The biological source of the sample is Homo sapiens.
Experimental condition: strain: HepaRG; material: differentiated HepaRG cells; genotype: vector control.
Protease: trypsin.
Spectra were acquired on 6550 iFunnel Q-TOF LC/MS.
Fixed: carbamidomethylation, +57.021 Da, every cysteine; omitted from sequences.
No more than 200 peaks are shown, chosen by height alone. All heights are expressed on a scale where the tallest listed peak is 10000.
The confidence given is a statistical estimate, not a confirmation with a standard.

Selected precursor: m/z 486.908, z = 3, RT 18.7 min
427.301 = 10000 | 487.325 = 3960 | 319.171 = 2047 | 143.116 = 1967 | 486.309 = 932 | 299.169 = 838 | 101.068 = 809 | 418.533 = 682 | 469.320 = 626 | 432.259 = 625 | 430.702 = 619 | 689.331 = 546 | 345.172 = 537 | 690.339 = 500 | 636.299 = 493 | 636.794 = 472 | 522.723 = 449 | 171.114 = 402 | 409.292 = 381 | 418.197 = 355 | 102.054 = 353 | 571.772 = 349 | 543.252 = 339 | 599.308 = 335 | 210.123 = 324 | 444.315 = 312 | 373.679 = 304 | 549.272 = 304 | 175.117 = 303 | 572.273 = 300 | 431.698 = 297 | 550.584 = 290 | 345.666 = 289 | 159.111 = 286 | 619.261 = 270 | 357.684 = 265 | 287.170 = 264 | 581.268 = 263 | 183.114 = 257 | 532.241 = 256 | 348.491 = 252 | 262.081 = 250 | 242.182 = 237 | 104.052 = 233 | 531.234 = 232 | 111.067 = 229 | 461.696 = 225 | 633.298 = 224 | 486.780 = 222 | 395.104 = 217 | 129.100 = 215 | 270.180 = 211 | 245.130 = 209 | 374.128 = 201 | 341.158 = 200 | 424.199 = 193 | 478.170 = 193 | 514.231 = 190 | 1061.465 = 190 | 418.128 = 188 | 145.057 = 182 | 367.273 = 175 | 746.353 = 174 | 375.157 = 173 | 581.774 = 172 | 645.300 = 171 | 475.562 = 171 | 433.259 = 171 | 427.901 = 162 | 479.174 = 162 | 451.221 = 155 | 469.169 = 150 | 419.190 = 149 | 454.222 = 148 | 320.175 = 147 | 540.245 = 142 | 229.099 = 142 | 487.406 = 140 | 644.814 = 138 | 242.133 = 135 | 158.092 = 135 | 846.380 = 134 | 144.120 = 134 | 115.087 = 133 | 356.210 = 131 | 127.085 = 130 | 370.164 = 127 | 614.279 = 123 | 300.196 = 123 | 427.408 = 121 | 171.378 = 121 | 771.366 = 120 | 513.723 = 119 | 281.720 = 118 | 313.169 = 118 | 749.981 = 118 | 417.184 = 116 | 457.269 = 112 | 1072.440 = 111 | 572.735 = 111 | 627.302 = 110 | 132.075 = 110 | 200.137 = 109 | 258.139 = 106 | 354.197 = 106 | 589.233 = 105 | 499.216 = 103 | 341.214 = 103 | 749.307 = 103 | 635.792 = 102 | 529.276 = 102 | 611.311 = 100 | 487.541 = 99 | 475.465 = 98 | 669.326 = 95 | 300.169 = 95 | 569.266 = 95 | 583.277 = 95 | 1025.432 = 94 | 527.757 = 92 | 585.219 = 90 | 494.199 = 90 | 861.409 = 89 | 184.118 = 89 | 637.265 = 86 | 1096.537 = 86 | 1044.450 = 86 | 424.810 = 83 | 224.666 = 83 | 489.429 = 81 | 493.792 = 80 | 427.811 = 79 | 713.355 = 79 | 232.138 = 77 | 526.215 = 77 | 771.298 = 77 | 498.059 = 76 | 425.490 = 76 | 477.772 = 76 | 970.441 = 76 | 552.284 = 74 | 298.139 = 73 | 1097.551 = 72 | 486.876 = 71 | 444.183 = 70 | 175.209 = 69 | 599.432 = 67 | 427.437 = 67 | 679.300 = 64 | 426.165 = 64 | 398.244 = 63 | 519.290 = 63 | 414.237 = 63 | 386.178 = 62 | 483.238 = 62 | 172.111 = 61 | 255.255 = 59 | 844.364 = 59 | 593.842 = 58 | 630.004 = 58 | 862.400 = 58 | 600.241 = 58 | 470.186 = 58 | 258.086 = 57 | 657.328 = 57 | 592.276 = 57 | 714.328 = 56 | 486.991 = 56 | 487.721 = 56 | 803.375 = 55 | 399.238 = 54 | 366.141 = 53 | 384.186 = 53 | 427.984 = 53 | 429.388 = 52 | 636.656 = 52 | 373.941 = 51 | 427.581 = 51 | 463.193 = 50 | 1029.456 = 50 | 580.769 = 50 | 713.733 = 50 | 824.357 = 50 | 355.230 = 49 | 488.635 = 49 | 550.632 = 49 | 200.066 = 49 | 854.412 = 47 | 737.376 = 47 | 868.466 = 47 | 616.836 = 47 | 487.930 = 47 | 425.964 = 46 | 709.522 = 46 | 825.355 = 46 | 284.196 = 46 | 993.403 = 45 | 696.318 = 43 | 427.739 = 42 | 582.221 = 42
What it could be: {"GIQVSNNGPCLGSR": "99%"}
Modifications: only the fixed ones; Elemental formula: C58H99N21O21S; Calculated monoisotopic mass: 1457.7045 Da; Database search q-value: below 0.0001; Source protein: Long-chain-fatty-acid--CoA ligase 1 (ACSL1, P33121); Species: Homo sapiens; Observed mass: 1457.702 Da; Order not fixed by the main ion series: G1-I2, S5-N6, G12-S13
Peaks accounted for:
* 143.116 = a2
* 144.120 = a2 M+1
* 158.092 = y1-17
* 171.114 = b2
* 175.117 = y1
* 299.169 = b3
* 319.171 = y3
* 320.175 = y3 M+1
* 341.214 = IQV internal
* 345.172 = y6^2
* 373.679 = y7^2
* 414.237 = y4-18
* 430.702 = y8^2
* 432.259 = y4
* 433.259 = y4 M+1
* 522.723 = y10-17^2
* 531.234 = y10^2
* 571.772 = y11-18^2
* 572.273 = y11-18^2 M+1
* 580.769 = y11^2
* 592.276 = y5
* 599.308 = b6
* 635.792 = y12-18^2
* 636.299 = y12-17^2
* 644.814 = y12^2
* 689.331 = y6
* 690.339 = y6 M+1
* 696.318 = b7-17
* 713.355 = b7
* 746.353 = y7
* 1044.450 = y10-17
* 1061.465 = y10